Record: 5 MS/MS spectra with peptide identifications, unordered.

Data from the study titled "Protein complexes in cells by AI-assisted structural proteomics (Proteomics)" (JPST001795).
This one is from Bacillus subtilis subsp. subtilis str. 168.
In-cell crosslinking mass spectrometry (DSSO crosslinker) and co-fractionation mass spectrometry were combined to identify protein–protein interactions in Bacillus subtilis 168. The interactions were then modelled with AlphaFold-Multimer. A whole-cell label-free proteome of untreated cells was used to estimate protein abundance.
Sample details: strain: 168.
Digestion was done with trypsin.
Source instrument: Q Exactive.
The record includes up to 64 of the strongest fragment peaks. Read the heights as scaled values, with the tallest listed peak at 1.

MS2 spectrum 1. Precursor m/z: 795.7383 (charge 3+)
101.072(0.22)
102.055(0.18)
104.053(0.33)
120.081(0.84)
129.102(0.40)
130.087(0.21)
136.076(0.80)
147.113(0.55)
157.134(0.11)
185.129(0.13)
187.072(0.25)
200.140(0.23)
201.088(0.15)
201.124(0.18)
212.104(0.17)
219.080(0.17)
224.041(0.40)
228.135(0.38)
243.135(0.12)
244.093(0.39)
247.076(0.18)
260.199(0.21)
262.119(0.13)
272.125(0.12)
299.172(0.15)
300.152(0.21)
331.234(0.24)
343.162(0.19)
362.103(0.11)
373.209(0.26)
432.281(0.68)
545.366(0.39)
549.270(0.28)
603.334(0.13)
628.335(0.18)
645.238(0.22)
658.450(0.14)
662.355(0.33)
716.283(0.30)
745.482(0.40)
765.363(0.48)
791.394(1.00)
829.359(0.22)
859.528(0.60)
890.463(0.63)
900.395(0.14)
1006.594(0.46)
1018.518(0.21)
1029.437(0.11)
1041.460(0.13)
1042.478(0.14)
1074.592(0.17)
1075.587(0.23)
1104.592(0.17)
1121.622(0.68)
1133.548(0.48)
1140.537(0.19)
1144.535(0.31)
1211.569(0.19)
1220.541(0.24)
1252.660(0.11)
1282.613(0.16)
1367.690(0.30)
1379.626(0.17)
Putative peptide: KAGYEIEVQDMDFNSLITALK (0.99)
Formula: C106H169N25O35S
Cleavages seen: 17 of 20
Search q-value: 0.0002
Peak identities:
101.072(0.22) "imm. Q"
102.055(0.18) "imm. E"
104.053(0.33) "imm. M"
120.081(0.84) "b3-H2O(2+)"
129.102(0.40) "y1-H2O"
130.087(0.21) "y1-NH3"
136.076(0.80) "imm. Y"
147.113(0.55) "y1"
157.134(0.11) "internal-AL-CO"
185.129(0.13) "internal-AL"
187.072(0.25) "?"
200.140(0.23) "b2"
201.088(0.15) "?"
201.124(0.18) "internal-SL"
212.104(0.17) "?"
219.080(0.17) "internal-DM-CO"
224.041(0.40) "?"
228.135(0.38) "internal-VQ"
243.135(0.12) "internal-EI"
244.093(0.39) "internal-QD"
247.076(0.18) "internal-DM"
260.199(0.21) "y2"
262.119(0.13) "internal-FN"
272.125(0.12) "?"
299.172(0.15) "?"
300.152(0.21) "?"
331.234(0.24) "y3"
343.162(0.19) "internal-VQD"
362.103(0.11) "internal-DMD"
373.209(0.26) "?"
432.281(0.68) "y4"
545.366(0.39) "y5"
549.270(0.28) "b5"
603.334(0.13) "?"
628.335(0.18) "?"
645.238(0.22) "?"
658.450(0.14) "y6"
662.355(0.33) "b6"
716.283(0.30) "?"
745.482(0.40) "y7"
765.363(0.48) "?"
791.394(1.00) "b7"
829.359(0.22) "?"
859.528(0.60) "y8"
890.463(0.63) "b8"
900.395(0.14) "?"
1006.594(0.46) "y9"
1018.518(0.21) "b9"
1029.437(0.11) "?"
1041.460(0.13) "?"
1042.478(0.14) "?"
1074.592(0.17) "?"
1075.587(0.23) "?"
1104.592(0.17) "y10-NH3"
1121.622(0.68) "y10"
1133.548(0.48) "b10"
1140.537(0.19) "?"
1144.535(0.31) "?"
1211.569(0.19) "?"
1220.541(0.24) "?"
1252.660(0.11) "y11"
1282.613(0.16) "?"
1367.690(0.30) "y12"
1379.626(0.17) "b12"

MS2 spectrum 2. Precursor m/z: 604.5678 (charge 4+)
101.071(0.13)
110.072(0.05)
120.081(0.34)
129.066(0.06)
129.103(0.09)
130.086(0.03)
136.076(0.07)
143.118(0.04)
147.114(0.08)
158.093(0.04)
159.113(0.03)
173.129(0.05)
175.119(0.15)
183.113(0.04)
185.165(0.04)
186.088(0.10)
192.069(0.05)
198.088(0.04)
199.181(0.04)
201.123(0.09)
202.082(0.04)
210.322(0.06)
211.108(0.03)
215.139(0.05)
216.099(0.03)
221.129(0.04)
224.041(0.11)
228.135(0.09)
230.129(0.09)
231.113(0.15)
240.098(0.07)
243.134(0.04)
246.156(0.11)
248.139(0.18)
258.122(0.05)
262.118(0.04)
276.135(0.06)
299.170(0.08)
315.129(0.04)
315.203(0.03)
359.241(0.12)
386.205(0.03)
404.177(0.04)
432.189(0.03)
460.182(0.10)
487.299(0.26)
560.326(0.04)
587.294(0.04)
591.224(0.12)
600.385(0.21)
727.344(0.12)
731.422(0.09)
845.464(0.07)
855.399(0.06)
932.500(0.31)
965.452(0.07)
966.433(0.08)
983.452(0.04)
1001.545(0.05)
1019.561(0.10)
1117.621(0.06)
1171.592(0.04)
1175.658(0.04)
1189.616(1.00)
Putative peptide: LNTVVHAVQGVGASVQQFNTSMK (0.90)
Formula: C104H171N31O33S
Cleavages seen: 7 of 22
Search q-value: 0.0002
Peak identities:
101.071(0.13) "imm. Q"
110.072(0.05) "imm. H"
120.081(0.34) "imm. F"
129.066(0.06) "?"
129.103(0.09) "y1-H2O"
130.086(0.03) "y1-NH3"
136.076(0.07) "?"
143.118(0.04) "?"
147.114(0.08) "y1"
158.093(0.04) "?"
159.113(0.03) "?"
173.129(0.05) "?"
175.119(0.15) "?"
183.113(0.04) "?"
185.165(0.04) "?"
186.088(0.10) "?"
192.069(0.05) "?"
198.088(0.04) "?"
199.181(0.04) "?"
201.123(0.09) "?"
202.082(0.04) "?"
210.322(0.06) "?"
211.108(0.03) "b2-NH3"
215.139(0.05) "?"
216.099(0.03) "?"
221.129(0.04) "?"
224.041(0.11) "?"
228.135(0.09) "b2"
230.129(0.09) "?"
231.113(0.15) "?"
240.098(0.07) "?"
243.134(0.04) "?"
246.156(0.11) "?"
248.139(0.18) "?"
258.122(0.05) "?"
262.118(0.04) "?"
276.135(0.06) "?"
299.170(0.08) "?"
315.129(0.04) "?"
315.203(0.03) "?"
359.241(0.12) "?"
386.205(0.03) "?"
404.177(0.04) "?"
432.189(0.03) "?"
460.182(0.10) "?"
487.299(0.26) "?"
560.326(0.04) "?"
587.294(0.04) "?"
591.224(0.12) "?"
600.385(0.21) "?"
727.344(0.12) "y6"
731.422(0.09) "?"
845.464(0.07) "?"
855.399(0.06) "y7"
932.500(0.31) "?"
965.452(0.07) "y8-H2O"
966.433(0.08) "y8-NH3"
983.452(0.04) "y8"
1001.545(0.05) "b10-H2O"
1019.561(0.10) "b10"
1117.621(0.06) "?"
1171.592(0.04) "?"
1175.658(0.04) "b12"
1189.616(1.00) "?"

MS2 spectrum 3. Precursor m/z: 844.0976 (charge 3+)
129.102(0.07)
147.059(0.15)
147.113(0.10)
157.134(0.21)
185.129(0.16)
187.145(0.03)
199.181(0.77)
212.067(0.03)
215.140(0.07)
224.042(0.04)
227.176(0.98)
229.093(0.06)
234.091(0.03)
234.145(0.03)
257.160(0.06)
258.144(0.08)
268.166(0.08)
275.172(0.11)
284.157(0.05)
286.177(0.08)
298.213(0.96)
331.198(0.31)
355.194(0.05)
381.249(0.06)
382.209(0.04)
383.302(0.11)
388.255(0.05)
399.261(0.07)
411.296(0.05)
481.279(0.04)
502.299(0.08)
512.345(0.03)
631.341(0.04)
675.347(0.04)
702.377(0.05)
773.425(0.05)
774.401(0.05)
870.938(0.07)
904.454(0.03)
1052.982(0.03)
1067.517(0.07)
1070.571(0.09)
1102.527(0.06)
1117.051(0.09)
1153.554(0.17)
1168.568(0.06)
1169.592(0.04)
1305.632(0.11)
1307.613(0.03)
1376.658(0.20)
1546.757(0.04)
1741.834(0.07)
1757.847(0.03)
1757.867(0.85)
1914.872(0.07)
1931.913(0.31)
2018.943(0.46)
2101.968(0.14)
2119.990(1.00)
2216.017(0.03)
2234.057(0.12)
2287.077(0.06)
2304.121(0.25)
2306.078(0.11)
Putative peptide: LLAITSC[+71.0371]PNGIAHTYMAAENLQK (0.90)
Peak identities:
129.102(0.07) "y1-H2O"
147.059(0.15) "?"
147.113(0.10) "y1"
157.134(0.21) "internal-LA-CO"
185.129(0.16) "internal-LA"
187.145(0.03) "internal-IT-CO"
199.181(0.77) "a2"
212.067(0.03) "?"
215.140(0.07) "internal-IT"
224.042(0.04) "?"
227.176(0.98) "b2"
229.093(0.06) "?"
234.091(0.03) "?"
234.145(0.03) "?"
257.160(0.06) "y2-H2O"
258.144(0.08) "y2-NH3"
268.166(0.08) "internal-AIT-H2O"
275.172(0.11) "y2"
284.157(0.05) "?"
286.177(0.08) "internal-AIT"
298.213(0.96) "b3"
331.198(0.31) "?"
355.194(0.05) "?"
381.249(0.06) "?"
382.209(0.04) "internal-PNGI"
383.302(0.11) "a4"
388.255(0.05) "y3"
399.261(0.07) "internal-LAIT"
411.296(0.05) "b4"
481.279(0.04) "?"
502.299(0.08) "y4"
512.345(0.03) "b5"
631.341(0.04) "y5"
675.347(0.04) "?"
702.377(0.05) "y6"
773.425(0.05) "b7"
774.401(0.05) "?"
870.938(0.07) "?"
904.454(0.03) "y8"
1052.982(0.03) "?"
1067.517(0.07) "y9"
1070.571(0.09) "?"
1102.527(0.06) "?"
1117.051(0.09) "y20(2+)"
1153.554(0.17) "?"
1168.568(0.06) "y10"
1169.592(0.04) "?"
1305.632(0.11) "y11"
1307.613(0.03) "?"
1376.658(0.20) "y12"
1546.757(0.04) "y14"
1741.834(0.07) "?"
1757.847(0.03) "?"
1757.867(0.85) "b16"
1914.872(0.07) "y17-NH3"
1931.913(0.31) "y17"
2018.943(0.46) "y18"
2101.968(0.14) "y19-H2O"
2119.990(1.00) "y19"
2216.017(0.03) "?"
2234.057(0.12) "?"
2287.077(0.06) "y21-NH3"
2304.121(0.25) "y21"
2306.078(0.11) "?"

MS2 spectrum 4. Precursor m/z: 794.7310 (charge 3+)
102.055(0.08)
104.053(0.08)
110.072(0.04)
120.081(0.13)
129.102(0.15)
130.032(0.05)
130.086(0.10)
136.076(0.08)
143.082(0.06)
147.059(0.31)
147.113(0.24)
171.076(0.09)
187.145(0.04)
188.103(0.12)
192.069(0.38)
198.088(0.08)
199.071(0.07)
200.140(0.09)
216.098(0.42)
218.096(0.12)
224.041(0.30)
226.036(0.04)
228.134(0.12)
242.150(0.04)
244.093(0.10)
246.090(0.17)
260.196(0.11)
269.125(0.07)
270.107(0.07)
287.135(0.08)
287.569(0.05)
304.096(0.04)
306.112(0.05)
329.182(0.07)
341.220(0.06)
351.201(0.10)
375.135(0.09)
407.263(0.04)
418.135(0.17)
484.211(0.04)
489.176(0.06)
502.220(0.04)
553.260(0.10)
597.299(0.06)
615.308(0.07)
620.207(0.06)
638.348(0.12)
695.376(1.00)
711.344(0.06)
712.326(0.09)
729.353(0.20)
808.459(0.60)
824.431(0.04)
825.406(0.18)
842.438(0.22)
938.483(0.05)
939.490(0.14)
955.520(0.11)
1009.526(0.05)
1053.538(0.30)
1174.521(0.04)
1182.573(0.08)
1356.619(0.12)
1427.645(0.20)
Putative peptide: NTANTLNIIAC[+71.0371]ENMIGGSSFLK (0.90)
Peak identities:
102.055(0.08) "imm. E"
104.053(0.08) "imm. M"
110.072(0.04) "?"
120.081(0.13) "imm. F"
129.102(0.15) "y1-H2O"
130.032(0.05) "?"
130.086(0.10) "y1-NH3"
136.076(0.08) "?"
143.082(0.06) "?"
147.059(0.31) "?"
147.113(0.24) "y1"
171.076(0.09) "?"
187.145(0.04) "?"
188.103(0.12) "a2"
192.069(0.38) "?"
198.088(0.08) "b2-H2O"
199.071(0.07) "b2-NH3"
200.140(0.09) "internal-LN-CO"
216.098(0.42) "b2"
218.096(0.12) "internal-AC[+71.0371]-CO"
224.041(0.30) "?"
226.036(0.04) "?"
228.134(0.12) "internal-LN"
242.150(0.04) "?"
244.093(0.10) "internal-EN"
246.090(0.17) "internal-AC[+71.0371]"
260.196(0.11) "y2"
269.125(0.07) "b3-H2O"
270.107(0.07) "b3-NH3"
287.135(0.08) "b3"
287.569(0.05) "?"
304.096(0.04) "internal-C[+71.0371]E"
306.112(0.05) "?"
329.182(0.07) "internal-NTL"
341.220(0.06) "internal-LNI"
351.201(0.10) "?"
375.135(0.09) "internal-AC[+71.0371]E"
407.263(0.04) "y3"
418.135(0.17) "internal-C[+71.0371]EN"
484.211(0.04) "b5-H2O"
489.176(0.06) "internal-AC[+71.0371]EN"
502.220(0.04) "b5"
553.260(0.10) "?"
597.299(0.06) "b6-H2O"
615.308(0.07) "b6"
620.207(0.06) "?"
638.348(0.12) "y6"
695.376(1.00) "y7"
711.344(0.06) "b7-H2O"
712.326(0.09) "b7-NH3"
729.353(0.20) "b7"
808.459(0.60) "y8"
824.431(0.04) "b8-H2O"
825.406(0.18) "b8-NH3"
842.438(0.22) "b8"
938.483(0.05) "b9-NH3"
939.490(0.14) "y9"
955.520(0.11) "b9"
1009.526(0.05) "b10-NH3"
1053.538(0.30) "y10"
1174.521(0.04) "?"
1182.573(0.08) "y11"
1356.619(0.12) "y12"
1427.645(0.20) "y13"

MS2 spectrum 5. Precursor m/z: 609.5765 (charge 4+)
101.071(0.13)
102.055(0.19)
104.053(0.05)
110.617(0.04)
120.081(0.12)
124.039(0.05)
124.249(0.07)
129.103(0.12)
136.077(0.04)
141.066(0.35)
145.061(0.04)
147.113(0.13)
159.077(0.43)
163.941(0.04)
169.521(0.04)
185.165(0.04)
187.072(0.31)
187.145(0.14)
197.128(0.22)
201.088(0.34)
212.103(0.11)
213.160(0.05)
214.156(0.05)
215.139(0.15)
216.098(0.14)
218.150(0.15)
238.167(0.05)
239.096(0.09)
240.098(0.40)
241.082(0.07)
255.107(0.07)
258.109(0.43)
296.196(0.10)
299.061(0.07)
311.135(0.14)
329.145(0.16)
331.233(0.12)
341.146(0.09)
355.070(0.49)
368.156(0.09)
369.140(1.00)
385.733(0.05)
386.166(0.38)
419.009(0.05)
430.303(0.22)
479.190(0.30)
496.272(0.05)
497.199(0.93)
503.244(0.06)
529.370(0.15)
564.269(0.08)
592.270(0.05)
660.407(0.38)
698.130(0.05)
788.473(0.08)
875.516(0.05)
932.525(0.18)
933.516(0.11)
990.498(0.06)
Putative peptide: GEGPEDLHELVLTLGSQMVVLAK (0.99)
Formula: C107H179N27O35S
Cleavages seen: 11 of 22
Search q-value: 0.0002
Peak identities:
101.071(0.13) "imm. Q"
102.055(0.19) "imm. E"
104.053(0.05) "imm. M"
110.617(0.04) "?"
120.081(0.12) "?"
124.039(0.05) "?"
124.249(0.07) "?"
129.103(0.12) "y1-H2O"
136.077(0.04) "?"
141.066(0.35) "?"
145.061(0.04) "?"
147.113(0.13) "y1"
159.077(0.43) "a2"
163.941(0.04) "?"
169.521(0.04) "?"
185.165(0.04) "?"
187.072(0.31) "b2"
187.145(0.14) "?"
197.128(0.22) "?"
201.088(0.34) "?"
212.103(0.11) "?"
213.160(0.05) "?"
214.156(0.05) "?"
215.139(0.15) "?"
216.098(0.14) "a3"
218.150(0.15) "y2"
238.167(0.05) "?"
239.096(0.09) "?"
240.098(0.40) "?"
241.082(0.07) "?"
255.107(0.07) "?"
258.109(0.43) "?"
296.196(0.10) "?"
299.061(0.07) "?"
311.135(0.14) "?"
329.145(0.16) "?"
331.233(0.12) "y3"
341.146(0.09) "b4"
355.070(0.49) "?"
368.156(0.09) "?"
369.140(1.00) "?"
385.733(0.05) "?"
386.166(0.38) "?"
419.009(0.05) "?"
430.303(0.22) "y4"
479.190(0.30) "?"
496.272(0.05) "?"
497.199(0.93) "?"
503.244(0.06) "?"
529.370(0.15) "y5"
564.269(0.08) "?"
592.270(0.05) "internal-PEDLH"
660.407(0.38) "y6"
698.130(0.05) "?"
788.473(0.08) "y7"
875.516(0.05) "y8"
932.525(0.18) "y9"
933.516(0.11) "?"
990.498(0.06) "?"